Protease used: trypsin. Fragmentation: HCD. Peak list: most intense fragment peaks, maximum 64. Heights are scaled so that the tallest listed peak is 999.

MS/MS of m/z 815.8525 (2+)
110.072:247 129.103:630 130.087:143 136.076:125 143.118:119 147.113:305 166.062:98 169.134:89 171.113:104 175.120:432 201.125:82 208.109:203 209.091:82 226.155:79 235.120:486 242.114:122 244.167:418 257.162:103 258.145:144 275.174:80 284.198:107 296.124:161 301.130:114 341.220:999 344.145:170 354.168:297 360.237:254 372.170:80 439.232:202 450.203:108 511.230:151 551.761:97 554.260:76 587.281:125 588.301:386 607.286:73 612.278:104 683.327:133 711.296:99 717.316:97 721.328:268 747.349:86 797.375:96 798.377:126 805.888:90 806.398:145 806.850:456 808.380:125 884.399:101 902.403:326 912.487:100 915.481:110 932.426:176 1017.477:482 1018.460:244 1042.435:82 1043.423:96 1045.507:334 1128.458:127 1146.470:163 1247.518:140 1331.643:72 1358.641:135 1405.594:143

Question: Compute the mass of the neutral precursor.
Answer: 1629.690 Da, found by subtracting 1.00728 from the m/z and multiplying the difference by 2.

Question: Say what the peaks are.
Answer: 175.120 y1 +R, 439.232 y3 +YT, 554.260 y4 +D, 717.316 y5 +Y, 902.403 y7 +GQ, 1146.470 y9 +EN[Deamidated], 1247.518 y10 +T, 1405.594 y12 +SA, 884.399 y7-H2O, 1128.458 y9-H2O, 208.109 b2-H2O, 209.091 b2-NH3, 296.124 b3-NH3, 711.296 b7-H2O, 806.850 p-H2O^2+, 136.076 immonium Y

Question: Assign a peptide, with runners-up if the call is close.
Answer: QPSATEN[Deamidated]GQYDYTR
Estimated probability: 98%
Runners-up: none found

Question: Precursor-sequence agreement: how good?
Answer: Calculated m/z: 815.8526; error: -0.2 ppm.

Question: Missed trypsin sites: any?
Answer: Missed sites: 0.

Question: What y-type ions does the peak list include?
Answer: y1, y3, y4, y5, y7, y9, y10 and y12.